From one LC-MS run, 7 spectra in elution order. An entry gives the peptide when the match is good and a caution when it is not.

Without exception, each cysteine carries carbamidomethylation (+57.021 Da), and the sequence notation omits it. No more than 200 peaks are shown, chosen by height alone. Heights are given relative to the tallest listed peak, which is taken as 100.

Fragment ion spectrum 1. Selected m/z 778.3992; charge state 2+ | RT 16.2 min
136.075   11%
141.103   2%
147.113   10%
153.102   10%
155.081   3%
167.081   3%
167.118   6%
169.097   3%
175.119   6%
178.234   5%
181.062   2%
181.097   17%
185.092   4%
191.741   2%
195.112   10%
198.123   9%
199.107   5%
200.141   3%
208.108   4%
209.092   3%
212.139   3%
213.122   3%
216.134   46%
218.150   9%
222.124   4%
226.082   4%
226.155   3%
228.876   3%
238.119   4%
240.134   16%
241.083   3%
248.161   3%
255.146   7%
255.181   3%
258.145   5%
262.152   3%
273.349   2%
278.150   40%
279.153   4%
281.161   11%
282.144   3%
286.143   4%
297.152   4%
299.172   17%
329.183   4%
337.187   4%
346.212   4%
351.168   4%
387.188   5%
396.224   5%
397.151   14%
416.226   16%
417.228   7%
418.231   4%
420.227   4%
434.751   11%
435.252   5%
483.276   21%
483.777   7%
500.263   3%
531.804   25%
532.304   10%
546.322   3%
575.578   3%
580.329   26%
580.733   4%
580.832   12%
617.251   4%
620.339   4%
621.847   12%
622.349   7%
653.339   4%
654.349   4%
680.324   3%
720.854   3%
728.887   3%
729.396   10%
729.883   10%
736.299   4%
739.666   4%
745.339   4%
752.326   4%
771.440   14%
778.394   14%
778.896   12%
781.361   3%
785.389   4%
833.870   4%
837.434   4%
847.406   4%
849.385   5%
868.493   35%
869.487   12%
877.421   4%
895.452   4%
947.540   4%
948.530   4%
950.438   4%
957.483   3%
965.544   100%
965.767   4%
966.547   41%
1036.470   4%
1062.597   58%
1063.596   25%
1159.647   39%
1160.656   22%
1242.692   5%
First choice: SKT[+79.9663]PPPPPQTVQAK
Certainty: 0.99
Alternatives: -
Error: +2.0 ppm; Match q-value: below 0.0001
Peaks accounted for: {"147.113": "y_1", "167.118": "int PP-CO", "195.112": "int PP", "198.123": "b_2-H2O", "199.107": "b_2-NH3", "200.141": "y_2-H2O", "216.134": "b_2", "218.150": "y_2", "299.172": "b_3-H3PO4", "329.183": "y_3-NH3", "346.212": "y_3", "396.224": "b_4-H3PO4", "397.151": "b_3", "420.227": "int PPPQ", "434.751": "y_8++", "435.252": "y_8++ iso1", "483.276": "y_9++", "483.777": "y_9++ iso1", "531.804": "y_10++", "532.304": "y_10++ iso1", "546.322": "y_5", "580.329": "y_11++", "580.832": "y_11++ iso1", "620.339": "int PPPQTV", "621.847": "y_12-H3PO4++", "622.349": "y_12-H3PO4++ iso1", "771.440": "y_7", "868.493": "y_8", "947.540": "y_9-H2O", "948.530": "y_9-NH3", "965.544": "y_9", "966.547": "y_9 iso1", "1062.597": "y_10", "1063.596": "y_10 iso1", "1159.647": "y_11", "1160.656": "y_11 iso1", "1242.692": "y_12-H3PO4"}

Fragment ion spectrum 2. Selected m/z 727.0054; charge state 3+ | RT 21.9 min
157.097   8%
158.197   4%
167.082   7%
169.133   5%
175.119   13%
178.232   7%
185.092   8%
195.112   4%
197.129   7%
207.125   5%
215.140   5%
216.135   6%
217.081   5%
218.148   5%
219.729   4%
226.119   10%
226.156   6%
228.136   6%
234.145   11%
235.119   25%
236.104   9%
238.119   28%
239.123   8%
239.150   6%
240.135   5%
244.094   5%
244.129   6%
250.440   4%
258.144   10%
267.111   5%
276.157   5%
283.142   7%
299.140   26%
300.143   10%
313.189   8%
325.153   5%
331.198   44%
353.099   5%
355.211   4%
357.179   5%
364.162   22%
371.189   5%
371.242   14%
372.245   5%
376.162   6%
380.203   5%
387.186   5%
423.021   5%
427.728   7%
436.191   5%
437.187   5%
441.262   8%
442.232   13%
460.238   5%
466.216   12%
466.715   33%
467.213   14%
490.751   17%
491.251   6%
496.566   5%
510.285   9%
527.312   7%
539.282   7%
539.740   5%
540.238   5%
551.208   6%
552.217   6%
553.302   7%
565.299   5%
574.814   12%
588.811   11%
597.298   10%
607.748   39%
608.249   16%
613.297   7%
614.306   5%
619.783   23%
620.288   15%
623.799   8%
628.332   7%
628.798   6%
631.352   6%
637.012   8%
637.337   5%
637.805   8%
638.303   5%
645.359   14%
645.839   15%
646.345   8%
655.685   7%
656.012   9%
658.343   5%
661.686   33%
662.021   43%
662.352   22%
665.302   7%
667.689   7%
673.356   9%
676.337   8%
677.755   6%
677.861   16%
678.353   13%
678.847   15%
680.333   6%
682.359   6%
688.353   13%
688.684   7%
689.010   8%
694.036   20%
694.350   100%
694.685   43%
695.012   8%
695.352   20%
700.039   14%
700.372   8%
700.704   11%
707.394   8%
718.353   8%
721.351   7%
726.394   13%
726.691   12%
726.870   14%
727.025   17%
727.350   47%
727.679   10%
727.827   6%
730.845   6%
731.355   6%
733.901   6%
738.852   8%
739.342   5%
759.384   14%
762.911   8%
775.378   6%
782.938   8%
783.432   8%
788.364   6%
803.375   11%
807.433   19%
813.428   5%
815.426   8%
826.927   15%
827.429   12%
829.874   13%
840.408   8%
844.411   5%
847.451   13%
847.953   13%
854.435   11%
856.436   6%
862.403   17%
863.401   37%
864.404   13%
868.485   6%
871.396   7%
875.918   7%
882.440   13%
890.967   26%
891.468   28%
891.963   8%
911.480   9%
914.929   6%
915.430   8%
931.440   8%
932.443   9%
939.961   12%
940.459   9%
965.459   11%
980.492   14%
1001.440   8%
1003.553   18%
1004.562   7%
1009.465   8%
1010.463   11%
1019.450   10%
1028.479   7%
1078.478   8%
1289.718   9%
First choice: VRANS[+79.9663]KSEGS[+79.9663]PVLPHEPSK
Certainty: 0.50
Alternatives: VRANSKS[+79.9663]EGS[+79.9663]PVLPHEPSK - 0.45
Peaks accounted for, taking the likeliest candidate: {"157.097": "y_3-H2O++", "216.135": "y_2-H2O", "234.145": "y_2", "239.150": "b_2-NH3", "313.189": "y_3-H2O", "331.198": "y_3", "364.162": "int PHE", "427.728": "b_8-H3PO4++", "441.262": "b_4", "442.232": "y_4-H2O", "460.238": "y_4", "510.285": "b_5-H3PO4", "539.740": "b_10-H3PO4++", "540.238": "b_10-H3PO4++ iso1", "565.299": "y_11-H3PO4++", "597.298": "y_5", "637.805": "b_12-H3PO4++", "638.303": "b_12-H3PO4++ iso1", "676.337": "y_6-H2O", "694.350": "y_6", "695.352": "y_6 iso1", "807.433": "y_7", "854.435": "b_8-H3PO4", "875.918": "b_16-H3PO4++", "911.480": "b_9-H3PO4", "1003.553": "y_9", "1004.562": "y_9 iso1", "1078.478": "b_10-H3PO4"}

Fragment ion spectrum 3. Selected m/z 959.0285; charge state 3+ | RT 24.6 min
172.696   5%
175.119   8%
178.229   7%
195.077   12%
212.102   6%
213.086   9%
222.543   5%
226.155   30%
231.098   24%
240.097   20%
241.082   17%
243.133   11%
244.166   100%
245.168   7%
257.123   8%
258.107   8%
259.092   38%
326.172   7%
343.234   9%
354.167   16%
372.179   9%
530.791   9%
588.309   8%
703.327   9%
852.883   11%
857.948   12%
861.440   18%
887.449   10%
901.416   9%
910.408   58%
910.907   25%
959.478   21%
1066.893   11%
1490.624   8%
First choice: EELEQQT[+79.9663]DGDCDEEDDDKDGEVPK
Certainty: 0.90
Alternatives: -
Error: +3.1 ppm; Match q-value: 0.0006
Peaks accounted for: {"226.155": "y_2-H2O", "231.098": "a_2", "240.097": "int EQ-H2O", "241.082": "b_2-H2O", "243.133": "int EL", "244.166": "y_2", "245.168": "y_2 iso1", "257.123": "int QQ", "258.107": "int EQ", "259.092": "b_2", "326.172": "int EVP", "343.234": "y_3", "354.167": "b_3-H2O", "372.179": "b_3", "887.449": "y_8", "1490.624": "y_13"}

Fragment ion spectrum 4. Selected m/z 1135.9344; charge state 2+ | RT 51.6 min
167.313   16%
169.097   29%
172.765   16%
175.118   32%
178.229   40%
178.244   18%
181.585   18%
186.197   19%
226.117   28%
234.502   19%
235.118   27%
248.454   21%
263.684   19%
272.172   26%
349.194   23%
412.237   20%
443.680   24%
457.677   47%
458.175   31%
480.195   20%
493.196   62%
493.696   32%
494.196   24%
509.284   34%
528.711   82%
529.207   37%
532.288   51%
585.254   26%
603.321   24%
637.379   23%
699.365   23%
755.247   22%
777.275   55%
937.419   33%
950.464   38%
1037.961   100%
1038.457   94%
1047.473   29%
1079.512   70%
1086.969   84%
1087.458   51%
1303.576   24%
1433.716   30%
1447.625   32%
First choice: S[+79.9663]DGES[+79.9663]DSPEKEAEFAPYPR
Certainty: 0.45
Alternatives: S[+79.9663]DGESDS[+79.9663]PEKEAEFAPYPR - 0.35; SDGES[+79.9663]DS[+79.9663]PEKEAEFAPYPR - 0.10
Peaks accounted for, taking the likeliest candidate: {"175.118": "y_1", "272.172": "y_2", "532.288": "y_4", "603.321": "y_5", "950.464": "y_8", "1079.512": "y_9", "1433.716": "y_12"}

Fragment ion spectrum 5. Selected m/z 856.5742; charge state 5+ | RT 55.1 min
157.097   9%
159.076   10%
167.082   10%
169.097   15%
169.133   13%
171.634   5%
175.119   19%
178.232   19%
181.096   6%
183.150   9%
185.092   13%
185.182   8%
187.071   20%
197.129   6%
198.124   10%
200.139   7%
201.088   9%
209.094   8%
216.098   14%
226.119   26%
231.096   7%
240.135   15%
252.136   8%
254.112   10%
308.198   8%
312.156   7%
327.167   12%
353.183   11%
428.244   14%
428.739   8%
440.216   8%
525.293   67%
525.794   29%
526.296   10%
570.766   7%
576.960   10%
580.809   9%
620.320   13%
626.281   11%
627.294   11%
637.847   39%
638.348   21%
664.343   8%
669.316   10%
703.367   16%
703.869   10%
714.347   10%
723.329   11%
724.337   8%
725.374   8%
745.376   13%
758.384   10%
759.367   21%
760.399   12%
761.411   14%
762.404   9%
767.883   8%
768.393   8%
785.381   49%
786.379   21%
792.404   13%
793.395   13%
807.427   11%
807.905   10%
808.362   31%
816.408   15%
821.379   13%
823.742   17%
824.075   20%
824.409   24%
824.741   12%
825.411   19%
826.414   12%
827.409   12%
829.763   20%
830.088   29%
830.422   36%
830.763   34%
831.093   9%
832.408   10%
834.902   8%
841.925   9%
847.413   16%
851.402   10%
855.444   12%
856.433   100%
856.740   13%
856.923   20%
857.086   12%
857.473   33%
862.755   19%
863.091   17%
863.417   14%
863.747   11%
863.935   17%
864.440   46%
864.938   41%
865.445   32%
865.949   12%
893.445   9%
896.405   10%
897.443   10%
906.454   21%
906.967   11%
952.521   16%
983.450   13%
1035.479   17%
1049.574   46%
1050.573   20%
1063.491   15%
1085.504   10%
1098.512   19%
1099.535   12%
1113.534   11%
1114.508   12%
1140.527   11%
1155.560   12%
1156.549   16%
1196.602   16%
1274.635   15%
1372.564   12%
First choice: GSGEKPASAPVDDTES[+79.9663]LHS[+79.9663]QGEEEFEMPQPPHGHVLHR
Certainty: 0.30
Alternatives: GSGEKPASAPVDDT[+79.9663]ES[+79.9663]LHSQGEEEFEMPQPPHGHVLHR - 0.30; GSGEKPASAPVDDT[+79.9663]ESLHS[+79.9663]QGEEEFEMPQPPHGHVLHR - 0.25
Peaks accounted for, taking the likeliest candidate: {"175.119": "y_1", "312.156": "int PVD", "327.167": "int PASA", "428.244": "y_7++", "525.293": "y_9++", "525.794": "y_9++ iso1", "526.296": "y_9++ iso2", "580.809": "y_10-NH3++", "637.847": "y_11++", "638.348": "y_11++ iso1", "703.367": "y_12++", "703.869": "y_12++ iso1", "714.347": "b_8", "759.367": "y_13-NH3++", "767.883": "y_13++", "785.381": "b_9", "786.379": "b_9 iso1", "832.408": "y_14-H2O++", "897.443": "y_15-NH3++", "952.521": "y_8", "1049.574": "y_9", "1050.573": "y_9 iso1", "1063.491": "y_18++"}

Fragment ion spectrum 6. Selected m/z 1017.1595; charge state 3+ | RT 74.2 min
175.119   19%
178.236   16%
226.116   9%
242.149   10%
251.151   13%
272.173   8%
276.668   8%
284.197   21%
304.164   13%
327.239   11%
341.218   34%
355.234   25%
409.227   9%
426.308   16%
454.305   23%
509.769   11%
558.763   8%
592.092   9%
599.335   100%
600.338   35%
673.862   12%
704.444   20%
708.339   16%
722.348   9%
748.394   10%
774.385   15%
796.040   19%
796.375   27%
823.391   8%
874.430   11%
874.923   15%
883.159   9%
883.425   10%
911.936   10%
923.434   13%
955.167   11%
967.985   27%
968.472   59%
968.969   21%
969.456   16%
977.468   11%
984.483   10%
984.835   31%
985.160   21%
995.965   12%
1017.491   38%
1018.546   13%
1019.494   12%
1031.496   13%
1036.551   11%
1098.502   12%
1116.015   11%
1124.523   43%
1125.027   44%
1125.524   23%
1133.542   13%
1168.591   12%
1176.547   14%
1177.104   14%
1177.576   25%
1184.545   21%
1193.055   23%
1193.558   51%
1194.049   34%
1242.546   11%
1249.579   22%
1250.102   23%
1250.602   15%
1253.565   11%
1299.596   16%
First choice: LGIAVIHGEAQDAESDLVDGRHS[+79.9663]PPMVR
Certainty: 0.98
Alternatives: -
Error: +2.6 ppm; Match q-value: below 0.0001
Peaks accounted for: {"175.119": "y_1", "242.149": "int GIA", "251.151": "int IH", "284.197": "b_3", "327.239": "a_4", "341.218": "int GIAV", "355.234": "b_4", "426.308": "a_5", "454.305": "b_5", "509.769": "y_9-H3PO4++", "558.763": "y_9++", "599.335": "y_5", "600.338": "y_5 iso1", "704.444": "b_7", "722.348": "y_12++", "774.385": "y_14-H3PO4++", "823.391": "y_14++", "874.430": "y_16-H3PO4++", "923.434": "y_16++", "984.483": "parent-H3PO4+++", "995.965": "y_18-H3PO4++", "1031.496": "y_19-H3PO4++", "1098.502": "y_9-H2O", "1124.523": "y_21-H3PO4++", "1125.027": "y_21-H3PO4++ iso1", "1125.524": "y_21-H3PO4++ iso2", "1177.104": "b_23-H3PO4++", "1193.055": "y_22-H3PO4++", "1193.558": "y_22-H3PO4++ iso1", "1194.049": "y_22-H3PO4++ iso2", "1249.579": "y_23-H3PO4++"}

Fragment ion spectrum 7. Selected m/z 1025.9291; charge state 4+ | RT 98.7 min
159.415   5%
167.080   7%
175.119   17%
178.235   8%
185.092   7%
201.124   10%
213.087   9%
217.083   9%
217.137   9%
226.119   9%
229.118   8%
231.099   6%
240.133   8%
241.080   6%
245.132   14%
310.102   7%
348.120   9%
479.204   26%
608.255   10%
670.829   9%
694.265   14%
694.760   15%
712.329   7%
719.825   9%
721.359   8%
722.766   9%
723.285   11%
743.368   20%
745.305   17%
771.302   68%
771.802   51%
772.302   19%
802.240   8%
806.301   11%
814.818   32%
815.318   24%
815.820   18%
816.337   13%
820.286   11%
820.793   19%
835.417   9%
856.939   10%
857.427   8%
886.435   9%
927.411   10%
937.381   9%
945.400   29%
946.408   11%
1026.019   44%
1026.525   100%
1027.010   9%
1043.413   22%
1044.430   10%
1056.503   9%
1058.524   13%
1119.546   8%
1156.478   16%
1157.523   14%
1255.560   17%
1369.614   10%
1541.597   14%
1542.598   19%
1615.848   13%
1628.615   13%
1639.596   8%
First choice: TETRSS[+79.9663]VSDLVNSLTSEMLMLSPGS[+79.9663]EEDEAHEGCSR
Certainty: 0.35
Alternatives: TETRS[+79.9663]SVSDLVNSLTSEMLMLSPGS[+79.9663]EEDEAHEGCSR - 0.30; TET[+79.9663]RSSVSDLVNSLTSEMLMLSPGS[+79.9663]EEDEAHEGCSR - 0.15; TETRSSVS[+79.9663]DLVNSLTSEMLMLSPGS[+79.9663]EEDEAHEGCSR - 0.05
Peaks accounted for, taking the likeliest candidate: {"167.080": "int SP-H2O", "175.119": "y_1", "185.092": "int SP", "201.124": "int SL", "213.087": "b_2-H2O", "217.083": "int SE", "217.137": "int ML-CO", "229.118": "int DL", "231.099": "b_2", "245.132": "int ML", "348.120": "int SEM", "479.204": "y_4", "608.255": "y_5", "694.265": "y_12-H3PO4++", "719.825": "b_13-H2O++", "722.766": "y_13-H3PO4++", "743.368": "b_7-H3PO4", "745.305": "y_6", "771.302": "y_14-H3PO4++", "771.802": "y_14-H3PO4++ iso1", "772.302": "y_14-H3PO4++ iso2", "814.818": "y_15-H3PO4++", "815.318": "y_15-H3PO4++ iso1", "815.820": "y_15-H3PO4++ iso2", "816.337": "y_7", "820.286": "y_14++", "820.793": "y_14++ iso1", "945.400": "y_8", "946.408": "y_8 iso1", "1043.413": "b_9", "1058.524": "b_10-H3PO4", "1156.478": "b_10", "1255.560": "b_11", "1369.614": "b_12", "1541.597": "y_14-H3PO4", "1542.598": "y_14-H3PO4 iso1", "1628.615": "y_15-H3PO4", "1639.596": "y_14"}

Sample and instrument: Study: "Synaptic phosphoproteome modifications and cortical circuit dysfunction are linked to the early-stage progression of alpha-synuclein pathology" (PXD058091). Sample from Mus musculus. Sample details: strain: C57; material: sensorimotor cortex homogenate; treatment: monomeric alpha-synuclein (control); time: 3 months post-injection; extract: phosphopeptide enrichment (PolyMAC). The digest was prepared with trypsin. Instrument: Orbitrap Fusion Lumos; fragmentation: HCD.